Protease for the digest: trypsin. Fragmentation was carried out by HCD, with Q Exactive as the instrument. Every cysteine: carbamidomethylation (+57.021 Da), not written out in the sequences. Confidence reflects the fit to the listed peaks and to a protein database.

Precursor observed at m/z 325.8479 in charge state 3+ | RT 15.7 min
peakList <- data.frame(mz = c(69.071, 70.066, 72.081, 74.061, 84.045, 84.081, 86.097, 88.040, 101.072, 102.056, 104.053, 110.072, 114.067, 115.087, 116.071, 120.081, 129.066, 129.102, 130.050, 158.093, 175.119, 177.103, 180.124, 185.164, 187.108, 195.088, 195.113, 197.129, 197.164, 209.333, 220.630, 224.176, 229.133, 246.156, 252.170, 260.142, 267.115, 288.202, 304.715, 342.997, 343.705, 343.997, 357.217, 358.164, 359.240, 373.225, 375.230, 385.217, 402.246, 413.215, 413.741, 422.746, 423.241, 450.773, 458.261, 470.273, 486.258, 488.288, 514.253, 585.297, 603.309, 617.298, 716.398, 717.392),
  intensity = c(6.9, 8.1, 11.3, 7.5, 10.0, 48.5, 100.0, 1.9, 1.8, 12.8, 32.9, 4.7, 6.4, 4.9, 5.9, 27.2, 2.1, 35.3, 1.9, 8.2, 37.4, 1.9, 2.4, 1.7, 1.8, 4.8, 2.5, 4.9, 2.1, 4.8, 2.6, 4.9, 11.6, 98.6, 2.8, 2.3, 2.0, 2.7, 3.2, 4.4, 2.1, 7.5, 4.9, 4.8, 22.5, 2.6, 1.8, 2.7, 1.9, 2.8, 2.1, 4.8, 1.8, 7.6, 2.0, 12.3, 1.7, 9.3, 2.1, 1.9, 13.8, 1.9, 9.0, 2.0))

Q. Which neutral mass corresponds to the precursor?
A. In daltons, 974.522, from (m/z − 1.00728) × 3.

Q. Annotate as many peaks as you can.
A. {"84.05": "imm(E-H2O)", "84.08": "imm(K-NH3)", "86.10": "imm(L/I)", "88.04": "imm(D)", "102.06": "imm(E)", "104.05": "imm(M)", "158.09": "y_1-NH3", "175.12": "y_1", "180.12": "y_3^2+", "229.13": "y_2-NH3", "246.16": "y_2", "260.14": "b_2", "358.16": "internal-LDE", "359.24": "y_3", "373.23": "b_3", "413.74": "y_7-H2O^2+", "422.75": "y_7^2+", "470.27": "y_4-H2O", "486.26": "internal-KLDE", "488.29": "y_4", "585.30": "y_5-H2O", "603.31": "y_5", "617.30": "b_5", "716.40": "y_6"}

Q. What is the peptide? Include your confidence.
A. MKLDEIAR (confidence 99%)

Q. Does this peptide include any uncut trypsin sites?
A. The peptide has 1, after K2.